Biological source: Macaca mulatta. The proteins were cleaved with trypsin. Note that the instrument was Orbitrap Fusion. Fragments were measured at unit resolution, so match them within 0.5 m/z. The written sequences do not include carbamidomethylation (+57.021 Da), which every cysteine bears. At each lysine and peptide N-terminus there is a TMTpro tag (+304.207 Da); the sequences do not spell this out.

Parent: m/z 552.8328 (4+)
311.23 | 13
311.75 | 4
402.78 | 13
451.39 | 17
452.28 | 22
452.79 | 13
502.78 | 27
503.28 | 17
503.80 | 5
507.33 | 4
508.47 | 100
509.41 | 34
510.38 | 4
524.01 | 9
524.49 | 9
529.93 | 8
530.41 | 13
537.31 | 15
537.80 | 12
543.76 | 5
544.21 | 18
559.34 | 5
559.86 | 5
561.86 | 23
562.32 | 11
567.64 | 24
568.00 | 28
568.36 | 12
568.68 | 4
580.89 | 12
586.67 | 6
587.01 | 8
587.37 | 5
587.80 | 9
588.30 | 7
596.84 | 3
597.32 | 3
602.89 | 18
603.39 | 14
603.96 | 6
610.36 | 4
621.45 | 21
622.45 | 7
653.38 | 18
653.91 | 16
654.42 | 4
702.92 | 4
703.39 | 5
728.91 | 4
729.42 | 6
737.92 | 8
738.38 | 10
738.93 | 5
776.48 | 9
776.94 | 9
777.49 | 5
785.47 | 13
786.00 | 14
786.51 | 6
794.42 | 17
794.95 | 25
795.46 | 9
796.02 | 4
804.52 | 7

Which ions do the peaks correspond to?
508.47 is y2, 509.41 is y2 isotope, 621.45 is y3, 653.38 is y10^2+, 602.89 is y9^2+, 794.42 is b13^2+, 451.39 is y1, 737.92 is b12^2+, 804.52 is b5, 622.45 is y3 isotope

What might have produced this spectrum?
EVTVAVTSTPNAILGK
How sure: 0.99

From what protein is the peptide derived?
Protein-glutamine gamma-glutamyltransferase 4 (TGM4, A0A5F8AHV0), residues 100 to 115.

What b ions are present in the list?
b5, b12 and b13.

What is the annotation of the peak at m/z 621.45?
The ion observed at m/z 621.45 is y3. It represents the last 3 residues (LGK), charge 1+.

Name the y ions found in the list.
y1, y2, y3, y9 and y10.